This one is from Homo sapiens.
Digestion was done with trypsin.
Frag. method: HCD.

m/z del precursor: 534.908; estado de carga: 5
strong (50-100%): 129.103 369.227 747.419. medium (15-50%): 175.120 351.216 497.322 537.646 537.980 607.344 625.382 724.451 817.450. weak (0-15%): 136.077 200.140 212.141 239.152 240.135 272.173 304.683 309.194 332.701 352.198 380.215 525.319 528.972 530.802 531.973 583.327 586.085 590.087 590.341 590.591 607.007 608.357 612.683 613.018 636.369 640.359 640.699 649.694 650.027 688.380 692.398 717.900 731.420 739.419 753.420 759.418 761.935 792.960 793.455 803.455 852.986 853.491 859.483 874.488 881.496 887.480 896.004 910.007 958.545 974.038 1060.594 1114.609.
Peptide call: GGAKPPRPALDARPSLYAQVQKPPR
Assignment confidence: confident
PTMs: none
Molecular formula: C119H196N38O32
Bond coverage: 12 of 24
Protein match: Cadherin-5 (CDH5, P33151)
Protein's organism: Homo sapiens
Observed mass: 2669.504 Da
Order not shown by the fragments: G1-R7, P8-D11, A12-R13, P14-L16
Peak assignments:
175.120 y1
272.173 y2
369.227 y3
497.322 y4
625.382 y5
724.451 y6
692.398 y12^2+
537.646 y14^3+
332.701 b7^2+
1060.594 b11
530.802 b11^2+
792.960 b16^2+
528.972 b16^3+
874.488 b17^2+
583.327 b17^3+
910.007 b18^2+
607.007 b18^3+
974.038 b19^2+
649.694 b19^3+
351.216 y3-H2O
352.198 y3-NH3
608.357 y5-NH3
304.683 y5-NH3^2+
761.935 y13-NH3^2+
1114.609 b12-NH3
200.140 int. AK
136.077 immonium Y
537.980 y14^3+ M+1
607.344 b18^3+ M+1
650.027 b19^3+ M+1
793.455 b16^2+ M+1